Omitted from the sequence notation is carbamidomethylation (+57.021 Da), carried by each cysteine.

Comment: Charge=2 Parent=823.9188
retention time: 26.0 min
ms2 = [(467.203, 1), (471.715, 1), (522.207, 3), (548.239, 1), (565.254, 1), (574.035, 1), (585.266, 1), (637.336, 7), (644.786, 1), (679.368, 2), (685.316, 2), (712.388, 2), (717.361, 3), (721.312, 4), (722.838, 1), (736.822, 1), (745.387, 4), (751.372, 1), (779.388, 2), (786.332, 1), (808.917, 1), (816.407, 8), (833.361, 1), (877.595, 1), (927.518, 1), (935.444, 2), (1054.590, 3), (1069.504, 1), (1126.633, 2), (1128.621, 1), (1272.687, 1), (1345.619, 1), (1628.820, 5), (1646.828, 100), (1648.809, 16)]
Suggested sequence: ASSEFAQTIDHTVLK, moderate, 80%
Neutral mass: 1645.823 Da
What each peak is:
| m/z | ion |
|---|---|
| 712.39 | y6 |
| 1054.59 | y9 |
| 1272.69 | y11 |
| 522.21 | b5 |
| 721.31 | b7 |
| 935.44 | b9 |
| 644.79 | b12++ |
| 779.39 | y14-H2O++ |
| 585.27 | b11-H2O++ |
| 685.32 | b13-H2O++ |
| 1646.83 | precursor |

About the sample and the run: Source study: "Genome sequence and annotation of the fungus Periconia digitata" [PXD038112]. Origin (species): Periconia digitata. Protein cleavage by trypsin. MS used: timsTOF Pro.